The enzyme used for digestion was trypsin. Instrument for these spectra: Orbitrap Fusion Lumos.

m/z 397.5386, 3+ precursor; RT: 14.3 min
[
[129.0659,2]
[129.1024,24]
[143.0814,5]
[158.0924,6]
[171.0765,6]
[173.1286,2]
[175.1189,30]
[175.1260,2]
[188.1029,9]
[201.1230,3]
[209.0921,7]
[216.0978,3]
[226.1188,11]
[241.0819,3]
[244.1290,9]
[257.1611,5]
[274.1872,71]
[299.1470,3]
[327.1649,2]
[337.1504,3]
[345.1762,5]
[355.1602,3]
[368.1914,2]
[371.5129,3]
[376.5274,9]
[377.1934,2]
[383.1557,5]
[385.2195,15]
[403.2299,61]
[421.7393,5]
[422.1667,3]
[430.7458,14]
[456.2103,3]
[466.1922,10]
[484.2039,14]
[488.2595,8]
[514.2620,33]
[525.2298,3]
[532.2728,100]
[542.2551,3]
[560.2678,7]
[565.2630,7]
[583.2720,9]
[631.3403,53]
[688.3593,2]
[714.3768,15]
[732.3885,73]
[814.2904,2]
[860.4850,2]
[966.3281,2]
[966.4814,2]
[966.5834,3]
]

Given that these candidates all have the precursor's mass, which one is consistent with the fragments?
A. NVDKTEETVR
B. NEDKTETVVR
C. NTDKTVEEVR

Best fit: C

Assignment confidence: secure
Assignments:
y1 175.1189
y2 274.1872
y3 403.2299
y4 532.2728
y5 631.3403
y6 732.3885
y7 860.4850
y7^2+ 430.7458
y8^2+ 488.2595
b2 216.0978
b5 560.2678
y1-NH3 158.0924
y2-NH3 257.1611
y3-H2O 385.2195
y4-H2O 514.2620
y6-H2O 714.3768
y7-H2O^2+ 421.7393
b5-H2O 542.2551
a2 188.1029
int TV-CO 173.1286
int TV 201.1230
int DK 244.1290
int TDK-H2O 327.1649
int TDK 345.1762